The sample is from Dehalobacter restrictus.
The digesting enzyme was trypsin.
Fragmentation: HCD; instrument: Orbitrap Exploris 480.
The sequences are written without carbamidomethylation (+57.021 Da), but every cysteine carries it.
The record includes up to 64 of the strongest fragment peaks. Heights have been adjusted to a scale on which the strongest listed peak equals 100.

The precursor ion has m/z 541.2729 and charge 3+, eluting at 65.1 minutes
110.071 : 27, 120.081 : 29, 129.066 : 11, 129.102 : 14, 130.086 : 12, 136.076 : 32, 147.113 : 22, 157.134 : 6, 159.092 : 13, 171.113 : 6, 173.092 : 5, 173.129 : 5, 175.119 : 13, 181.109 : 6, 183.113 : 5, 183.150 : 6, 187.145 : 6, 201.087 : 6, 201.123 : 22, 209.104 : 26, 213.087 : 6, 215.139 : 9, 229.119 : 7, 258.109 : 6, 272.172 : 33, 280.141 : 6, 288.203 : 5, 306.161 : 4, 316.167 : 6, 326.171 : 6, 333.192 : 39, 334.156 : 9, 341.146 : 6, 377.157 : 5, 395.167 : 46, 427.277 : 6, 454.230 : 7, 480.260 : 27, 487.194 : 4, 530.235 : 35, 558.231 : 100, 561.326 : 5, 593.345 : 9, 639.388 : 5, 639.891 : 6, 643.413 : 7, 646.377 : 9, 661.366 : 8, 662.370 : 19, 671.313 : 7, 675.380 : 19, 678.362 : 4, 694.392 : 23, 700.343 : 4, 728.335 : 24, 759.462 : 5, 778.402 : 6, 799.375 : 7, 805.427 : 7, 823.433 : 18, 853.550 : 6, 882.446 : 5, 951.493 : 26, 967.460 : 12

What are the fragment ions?
  147.11 y1 +K
  333.19 y2 +W
  480.26 y3 +F
  593.35 y4 +L
  694.39 y5 +T
  823.43 y6 +E
  951.49 y8 +GA
  209.10 b2 +HA
  280.14 b3 +A
  395.17 b4 +D
  558.23 b5 +Y
  671.31 b6 +L
  728.34 b7 +G
  799.38 b8 +A
  129.10 y1-H2O
  130.09 y1-NH3
  316.17 y2-NH3
  805.43 y6-H2O
  377.16 b4-H2O
  181.11 a2
  530.24 a5
  700.34 a7
  129.07 internal-GA
  171.11 internal-LG
  173.09 internal-AE-CO
  187.15 internal-TL-CO
  201.09 internal-AE
  215.14 internal-TL
  258.11 internal-AAD
  306.16 internal-FW-CO
  334.16 internal-FW
  110.07 H immonium
  120.08 F immonium
  136.08 Y immonium
  159.09 W immonium

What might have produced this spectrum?
HAADYLGAETLFWK
Probability correct: 99%

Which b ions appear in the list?
b2, b3, b4, b5, b6, b7 and b8.

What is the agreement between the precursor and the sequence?
The theoretical m/z is 541.2718, which gives an error of +2.0 ppm.

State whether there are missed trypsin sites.
No.